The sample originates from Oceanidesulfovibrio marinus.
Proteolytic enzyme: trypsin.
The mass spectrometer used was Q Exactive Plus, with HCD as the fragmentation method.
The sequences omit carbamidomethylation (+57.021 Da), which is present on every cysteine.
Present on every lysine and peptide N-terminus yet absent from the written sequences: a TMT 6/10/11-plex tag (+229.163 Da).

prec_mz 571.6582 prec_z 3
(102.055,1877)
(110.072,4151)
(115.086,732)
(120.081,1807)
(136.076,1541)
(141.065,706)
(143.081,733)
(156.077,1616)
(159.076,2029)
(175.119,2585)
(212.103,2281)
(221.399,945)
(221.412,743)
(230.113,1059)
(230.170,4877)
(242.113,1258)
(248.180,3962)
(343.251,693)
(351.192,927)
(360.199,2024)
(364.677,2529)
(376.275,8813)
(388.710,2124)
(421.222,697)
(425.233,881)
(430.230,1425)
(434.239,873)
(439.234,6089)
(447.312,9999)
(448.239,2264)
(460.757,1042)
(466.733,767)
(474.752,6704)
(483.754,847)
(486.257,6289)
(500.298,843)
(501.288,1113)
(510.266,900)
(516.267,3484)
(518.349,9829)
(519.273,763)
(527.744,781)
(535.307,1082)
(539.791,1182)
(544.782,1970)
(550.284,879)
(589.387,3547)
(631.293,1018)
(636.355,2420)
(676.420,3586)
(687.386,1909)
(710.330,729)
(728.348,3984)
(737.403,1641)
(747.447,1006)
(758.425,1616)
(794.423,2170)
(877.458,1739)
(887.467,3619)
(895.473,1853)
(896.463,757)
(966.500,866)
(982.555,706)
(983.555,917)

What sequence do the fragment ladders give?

The neutral mass is 1711.953 Da for the 3+ precursor at m/z 571.6582.

y ions in order from the C-terminus, measured from water plus a proton (19.018):
y1 376.275: +357.257 = K(+229.16)
y2 447.312: +71.037 = A
y3 518.349: +71.037 = A
y4 589.387: +71.038 = A
y5 676.420: +87.033 = S
Delta (MH+ - last y): 1036.54 = a gap (residues unknown)

b ladder as read from the N-terminus, with a proton (1.007) as the base:
b ion 535.307: +534.300 = a gap (residues unknown)
b ion 636.355: +101.048 = T
b ion 737.403: +101.048 = T
b ion 794.423: +57.020 = G
b ion 895.473: +101.050 = T
b ion 966.500: +71.027 = A

Joining the ladders at b 966.500 and y 676.420: 71.05 = A

These steps get as far as [534.300 Da]TTGTAASAAAK, leaving the gaps open.

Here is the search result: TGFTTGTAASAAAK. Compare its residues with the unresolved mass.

The gap of 534.300 is [TMT6plex]-TGF, calculated 534.300.
The whole peptide comes to 1711.951 Da, against 1711.953 measured.

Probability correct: 99%
Marked peaks: Imm-F (120.08), int. GTA-H2O (212.10), int. GTA (230.11), intact tag (230.17), y1+ (376.28), y2+ (447.31), y3+ (518.35), b3+ (535.31), y4+ (589.39), b4+ (636.36), y5+ (676.42), b5+ (737.40), b6+ (794.42), b7-H2O+ (877.46), b7+ (895.47), b8+ (966.50)
Apparently also in the isolation window: ALSEGAEVPDHFGR (3+, m/z 571.96): y1+ (175.12), y4+ (516.27), y5+ (631.29), b5+ (687.39), y6+ (728.35), b6+ (758.43), b7+ (887.47)